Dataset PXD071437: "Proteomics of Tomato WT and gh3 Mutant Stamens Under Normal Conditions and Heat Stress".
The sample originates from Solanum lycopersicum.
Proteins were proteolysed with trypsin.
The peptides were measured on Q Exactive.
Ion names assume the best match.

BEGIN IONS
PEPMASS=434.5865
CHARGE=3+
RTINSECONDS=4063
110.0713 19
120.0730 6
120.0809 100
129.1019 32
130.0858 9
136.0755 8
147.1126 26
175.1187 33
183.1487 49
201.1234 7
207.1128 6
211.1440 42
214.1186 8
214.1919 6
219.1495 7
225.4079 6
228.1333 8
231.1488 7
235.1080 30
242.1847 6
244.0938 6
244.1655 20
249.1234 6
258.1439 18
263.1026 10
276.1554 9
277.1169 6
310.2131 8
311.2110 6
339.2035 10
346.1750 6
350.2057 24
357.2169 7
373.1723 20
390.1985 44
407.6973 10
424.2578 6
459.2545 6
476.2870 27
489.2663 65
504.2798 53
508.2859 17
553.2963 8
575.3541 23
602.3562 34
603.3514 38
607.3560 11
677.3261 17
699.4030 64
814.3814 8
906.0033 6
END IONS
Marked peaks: {"F immonium": 120.0809, "y1-H2O": 129.1019, "y1-NH3": 130.0858, "y1": 147.1126, "internal-PL-CO": 183.1487, "internal-PL": 211.1440, "internal-VN": 214.1186, "a2": 214.1919, "internal-DF-CO": 235.1080, "b2": 242.1847, "internal-NE": 244.0938, "y2-H2O": 258.1439, "internal-DF": 263.1026, "y2": 276.1554, "internal-VPL": 310.2131, "b3-H2O": 339.2035, "y6++": 350.2057, "b3": 357.2169, "y3-NH3": 373.1723, "y3": 390.1985, "internal-PLVN": 424.2578, "a4": 476.2870, "y4": 489.2663, "b4": 504.2798, "internal-PLVNE": 553.2963, "a5": 575.3541, "y5": 602.3562, "b5": 603.3514, "y6": 699.4030}
Sequence: KLDFVPLVNEK - 99%
PTMs: none | Theoretical neutral mass: 1300.7391 Da | Precursor mass error: -1.1 ppm | Bond coverage: 9 of 10 | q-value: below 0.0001 | Protein: Inosine-5'-monophosphate dehydrogenase (LOC101266279, A0A3Q7IKJ5) | Location: 186-196 | Taxon: Solanum lycopersicum | Precursor neutral mass: 1300.738 Da | Residues whose order the peaks leave open: K1-L2